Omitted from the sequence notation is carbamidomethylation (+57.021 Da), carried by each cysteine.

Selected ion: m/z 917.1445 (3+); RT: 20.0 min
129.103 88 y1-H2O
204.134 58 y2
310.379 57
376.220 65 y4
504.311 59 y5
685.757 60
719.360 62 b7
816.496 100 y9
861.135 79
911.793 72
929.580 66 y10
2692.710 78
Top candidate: KAFSAVDTDGNGTINAQELGAALKATGK selected as M+1 [tentative]
Precursor neutral mass: 2748.412 Da (M+1 peak)

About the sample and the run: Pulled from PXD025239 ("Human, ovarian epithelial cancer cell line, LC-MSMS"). Taxon: Homo sapiens. Sample conditions: strain: HeyA8; material: cells; genotype: ECM1 shRNA + HA-ECM1a wild type overexpression; extract: anti-HA co-IP, total cell lysate. Proteins were proteolysed with trypsin. Recorded with HCD fragmentation (instrument: Q Exactive).